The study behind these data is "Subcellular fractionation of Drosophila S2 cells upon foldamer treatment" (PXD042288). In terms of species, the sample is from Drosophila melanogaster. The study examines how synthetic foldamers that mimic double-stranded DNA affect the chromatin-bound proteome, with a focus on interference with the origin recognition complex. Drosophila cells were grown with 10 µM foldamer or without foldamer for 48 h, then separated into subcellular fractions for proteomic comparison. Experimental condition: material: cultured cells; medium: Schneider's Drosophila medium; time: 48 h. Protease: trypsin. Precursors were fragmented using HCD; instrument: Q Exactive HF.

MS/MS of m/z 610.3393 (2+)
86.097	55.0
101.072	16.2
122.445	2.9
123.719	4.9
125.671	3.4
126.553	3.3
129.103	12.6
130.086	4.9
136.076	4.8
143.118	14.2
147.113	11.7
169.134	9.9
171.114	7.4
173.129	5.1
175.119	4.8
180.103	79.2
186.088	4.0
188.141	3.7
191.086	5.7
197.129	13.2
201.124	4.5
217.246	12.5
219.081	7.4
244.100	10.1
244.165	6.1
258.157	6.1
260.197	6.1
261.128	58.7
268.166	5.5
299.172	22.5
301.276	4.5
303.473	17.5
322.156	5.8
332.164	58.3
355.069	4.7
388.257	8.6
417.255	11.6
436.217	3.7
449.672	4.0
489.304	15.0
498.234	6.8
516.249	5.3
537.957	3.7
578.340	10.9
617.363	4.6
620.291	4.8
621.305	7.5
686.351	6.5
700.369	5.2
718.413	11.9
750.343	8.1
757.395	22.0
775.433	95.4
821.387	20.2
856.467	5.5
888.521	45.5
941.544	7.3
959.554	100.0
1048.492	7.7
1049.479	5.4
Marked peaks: y10 = 959.554, y8 = 775.433, b2 = 261.128, b3 = 332.164, imm. L/I = 86.097, y9 = 888.521, imm. Q = 101.072, y5 = 489.304, int(IG-CO) = 143.118, b2-CH4SO = 197.129, y1-H2O = 129.103, y7 = 718.413, y1 = 147.113, prec-CH4SO^2+ = 578.340, y4 = 388.257, int(IG) = 171.114, int(M[Oxidation]A) = 219.081, y10-H2O = 941.544, y2 = 260.197, int(M[Oxidation]A-CO) = 191.086, b3-CH4SO = 268.166, y1-NH3 = 130.086, y6 = 617.363
Sequence: LM[Oxidation]AIGTQTGALK
Assignment confidence: 0.99
Elemental formula: C52H94N14O17S
Precursor error: -0.1 ppm
Backbone bonds with an ion: 9 of 11
Neutral mass: 1218.664 Da
Residues the ladder does not order: L1-M2, G9-A10